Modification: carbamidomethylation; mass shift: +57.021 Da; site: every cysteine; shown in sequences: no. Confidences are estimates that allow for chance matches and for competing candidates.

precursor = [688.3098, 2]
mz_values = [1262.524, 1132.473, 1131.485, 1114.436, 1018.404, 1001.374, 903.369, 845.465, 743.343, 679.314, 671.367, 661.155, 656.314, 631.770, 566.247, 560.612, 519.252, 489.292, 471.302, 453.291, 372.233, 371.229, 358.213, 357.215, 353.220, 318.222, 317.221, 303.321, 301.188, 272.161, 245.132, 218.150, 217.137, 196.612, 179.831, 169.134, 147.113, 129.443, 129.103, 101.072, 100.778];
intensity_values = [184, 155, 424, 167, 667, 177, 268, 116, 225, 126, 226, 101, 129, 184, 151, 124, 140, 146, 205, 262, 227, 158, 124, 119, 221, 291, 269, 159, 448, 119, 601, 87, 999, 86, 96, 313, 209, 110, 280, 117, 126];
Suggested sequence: IMIDCSHGNSNK (0.99)
Modifications: only the fixed ones | Monoisotopic mass: 1374.6020 Da | Share of listed intensity explained: 51% | Backbone bonds with an ion: 8 of 11 | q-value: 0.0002 | Neutral mass: 1374.605 Da | Residues the ladder does not order: G8-N11
Fragment assignments:
  217.137 a_2
  1018.404 y_9
  245.132 b_2
  1131.485 y_10
  129.103 y_1-H2O
  903.369 y_8
  743.343 y_7
  147.113 y_1
  631.770 y_11++
  1262.524 y_11
  1001.374 y_9-NH3
  566.247 y_10++
  519.252 y_5
  656.314 y_6
  358.213 b_3

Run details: The digesting enzyme was trypsin. Fragmentation: HCD.